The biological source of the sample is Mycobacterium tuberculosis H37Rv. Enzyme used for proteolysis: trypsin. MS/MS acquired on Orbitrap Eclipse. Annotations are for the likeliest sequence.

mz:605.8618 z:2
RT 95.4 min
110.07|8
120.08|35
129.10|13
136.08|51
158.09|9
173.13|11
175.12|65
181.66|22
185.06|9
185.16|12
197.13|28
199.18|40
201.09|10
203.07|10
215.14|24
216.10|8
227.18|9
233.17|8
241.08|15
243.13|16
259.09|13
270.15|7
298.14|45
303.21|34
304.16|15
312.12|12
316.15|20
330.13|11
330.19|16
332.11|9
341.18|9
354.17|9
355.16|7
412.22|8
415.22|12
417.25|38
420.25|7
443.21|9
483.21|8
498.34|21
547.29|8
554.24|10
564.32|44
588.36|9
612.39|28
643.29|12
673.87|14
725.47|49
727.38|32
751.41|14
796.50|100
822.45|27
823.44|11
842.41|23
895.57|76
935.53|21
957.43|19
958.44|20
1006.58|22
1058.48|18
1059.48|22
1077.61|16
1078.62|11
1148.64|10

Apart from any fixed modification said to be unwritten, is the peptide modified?
No reportable modification.

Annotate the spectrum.
- 175.12: y1 +R
- 498.34: y4 +PLI
- 612.39: y5 +N
- 725.47: y6 +I
- 796.50: y7 +A
- 895.57: y8 +V
- 203.07: b2 +DS
- 316.15: b3 +I
- 415.22: b4 +V
- 158.09: y1-17
- 185.06: b2-18
- 298.14: b3-18

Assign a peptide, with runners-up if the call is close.
DSIVAINPLIR
Confidence: 99%
Likely also present: ELEEAALTDDYFIER, charge 3, m/z 605.29; its peaks: b2 243.13, y2 304.16, y3 417.25, y4 564.32, b6 643.29, y5 727.38, y7 957.43, y8 1058.48